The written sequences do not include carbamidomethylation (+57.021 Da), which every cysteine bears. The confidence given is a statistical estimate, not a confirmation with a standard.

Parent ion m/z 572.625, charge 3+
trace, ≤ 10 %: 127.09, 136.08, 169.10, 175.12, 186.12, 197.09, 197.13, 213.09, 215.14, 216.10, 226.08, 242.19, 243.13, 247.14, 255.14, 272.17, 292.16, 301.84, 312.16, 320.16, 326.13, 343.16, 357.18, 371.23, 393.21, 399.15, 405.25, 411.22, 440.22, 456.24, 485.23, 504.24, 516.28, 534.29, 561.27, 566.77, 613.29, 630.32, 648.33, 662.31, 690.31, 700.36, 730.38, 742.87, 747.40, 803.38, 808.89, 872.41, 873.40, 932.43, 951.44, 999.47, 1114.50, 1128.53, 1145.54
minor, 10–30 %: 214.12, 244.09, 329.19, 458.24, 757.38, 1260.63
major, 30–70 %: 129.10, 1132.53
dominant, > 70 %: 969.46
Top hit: VNEIKYPDGELEGPR
Confidence: confident
Formula: C75H118N20O26; Share of listed intensity explained: 82%; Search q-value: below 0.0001; Source protein: Uncharacterized protein (SMACR_00428, A0A8S8ZR55); Neutral mass: 1714.853 Da; Order not shown by the fragments: none
Peak assignments: 969.46 -> y9 | 1132.53 -> y10 | 757.38 -> y7 | 329.19 -> y3 | 458.24 -> y4 | 1260.63 -> y11 | 244.09 -> int(NE) | 214.12 -> b2 | 872.41 -> y8 | 197.09 -> b2-NH3 | 357.18 -> int(NEI) | 343.16 -> b3 | 242.19 -> int(IK) | 534.29 -> int(EIKY) | 951.44 -> y9-H2O | 730.38 -> b6-NH3 | 215.14 -> int(EI-CO) | 405.25 -> int(IKY) | 747.40 -> b6 | 1114.50 -> y10-H2O | 808.89 -> y14++ | 136.08 -> imm Y | 216.10 -> int(NE-CO) | 292.16 -> int(KY) | 186.12 -> a2 | 440.22 -> y4-H2O | 175.12 -> y1 | 312.16 -> y3-NH3 | 700.36 -> y6 | 399.15 -> int(PDGE) | 243.13 -> int(EI) | 272.17 -> y2 | 226.08 -> int(NE-H2O) | 213.09 -> int(PD) | 566.77 -> y10++ | 326.13 -> b3-NH3 | 255.14 -> y2-NH3 | 1145.54 -> b10 | 504.24 -> int(KYPD) | 999.47 -> b9-NH3 | 485.23 -> y9++ | 371.23 -> int(EIK) | 1128.53 -> b10-NH3 | 456.24 -> b4 | 742.87 -> y13-H2O++

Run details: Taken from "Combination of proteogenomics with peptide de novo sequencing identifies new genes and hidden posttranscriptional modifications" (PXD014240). The sample was sourced from Sordaria macrospora. Experimental condition: strain: R19027 (wild type); genotype: wild type; genome: PRJNA391581; material: mycelium; time: 7 days; medium: BMM liquid medium; method: trypsin digestion, pH 8. Protein digestion was performed with trypsin.